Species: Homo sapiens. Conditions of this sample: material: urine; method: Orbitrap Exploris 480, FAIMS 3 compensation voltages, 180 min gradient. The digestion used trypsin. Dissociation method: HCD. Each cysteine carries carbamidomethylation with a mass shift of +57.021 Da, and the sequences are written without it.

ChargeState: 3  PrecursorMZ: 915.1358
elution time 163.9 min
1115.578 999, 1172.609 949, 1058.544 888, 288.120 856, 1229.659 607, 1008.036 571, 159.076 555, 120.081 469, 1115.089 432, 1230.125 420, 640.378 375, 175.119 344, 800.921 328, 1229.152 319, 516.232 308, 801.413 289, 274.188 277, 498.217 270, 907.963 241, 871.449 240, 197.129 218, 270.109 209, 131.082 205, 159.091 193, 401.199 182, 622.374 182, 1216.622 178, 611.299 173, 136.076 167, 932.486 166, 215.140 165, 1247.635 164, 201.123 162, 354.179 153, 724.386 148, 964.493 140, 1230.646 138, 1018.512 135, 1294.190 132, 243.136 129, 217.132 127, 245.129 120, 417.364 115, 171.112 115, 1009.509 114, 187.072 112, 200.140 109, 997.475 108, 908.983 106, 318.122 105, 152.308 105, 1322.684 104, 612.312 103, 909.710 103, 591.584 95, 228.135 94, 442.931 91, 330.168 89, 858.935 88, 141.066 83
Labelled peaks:
- F immonium, 120.081
- a(2), 131.082
- Y immonium, 136.076
- b(2)-H2O, 141.066
- b(2), 159.076
- y(1), 175.119
- internal GE, 187.072
- internal IT-H2O, 197.129
- internal IN-CO, 200.140
- internal SI, 201.123
- internal IT, 215.140
- internal PF-CO, 217.132
- internal IN, 228.135
- internal EI, 243.136
- internal PF, 245.129
- b(3)-H2O, 270.109
- b(3), 288.120
- y(2)-NH3, 318.122
- internal EVT, 330.168
- y(5)-NH3^2, 354.179
- b(4), 401.199
- y(3), 498.217
- y(4), 611.299
- y(5), 724.386
- y(12)^2, 800.921
- y(6), 871.449
- y(14)^2, 907.963
- y(15)^2, 964.493
- y(16)^2, 1008.036
- y(7), 1018.512
- y(17)^2, 1058.544
- y(18)^2, 1115.089
- y(8), 1115.578
- y(9), 1216.622
Likeliest peptide: TGEINITSIVDREVTPFFIIYCR [very likely, 90%]
Modifications: only the fixed ones; Chemical formula: C124H195N31O37S; Precursor error: -7.1 ppm; Explained intensity: 62%; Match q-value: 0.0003; Taxon: Homo sapiens; Precursor neutral mass: 2742.386 Da